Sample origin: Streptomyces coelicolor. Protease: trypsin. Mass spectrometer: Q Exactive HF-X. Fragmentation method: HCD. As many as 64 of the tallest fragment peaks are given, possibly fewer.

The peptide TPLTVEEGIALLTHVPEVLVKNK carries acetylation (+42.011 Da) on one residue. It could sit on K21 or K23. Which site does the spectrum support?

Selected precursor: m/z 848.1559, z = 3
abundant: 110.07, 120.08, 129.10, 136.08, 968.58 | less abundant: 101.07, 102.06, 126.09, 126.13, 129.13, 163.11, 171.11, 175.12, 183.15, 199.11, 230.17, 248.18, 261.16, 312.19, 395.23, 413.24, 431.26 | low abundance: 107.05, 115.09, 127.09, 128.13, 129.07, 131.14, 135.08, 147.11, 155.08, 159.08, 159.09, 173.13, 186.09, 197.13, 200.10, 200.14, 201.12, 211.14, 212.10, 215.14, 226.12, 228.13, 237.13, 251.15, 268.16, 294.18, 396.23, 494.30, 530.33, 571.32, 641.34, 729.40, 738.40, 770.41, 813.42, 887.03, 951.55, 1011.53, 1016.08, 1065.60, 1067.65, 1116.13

Ion(s) y1 at 147.11 and y2 at 261.16: match for K21, no match for K23. The modification is on K21: TPLTVEEGIALLTHVPEVLVK[Acetyl]NK.

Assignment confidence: secure, 99%
Peak labels:
102.06  immonium E
110.07  immonium H
126.09  immonium K(ac)-NH3
129.10  y1-H2O
147.11  y1
171.11  a2
199.11  b2
261.16  y2
294.18  b3-H2O
312.19  b3
395.23  b4-H2O
413.24  b4
431.26  y3
494.30  b5-H2O
530.33  y4
641.34  b6
729.40  b14-H2O^2
738.40  b14^2
887.03  y16^2
951.55  y17^2
968.58  y8
1011.53  b10
1016.08  y18^2
1065.60  y19^2
1067.65  y9
1116.13  y20^2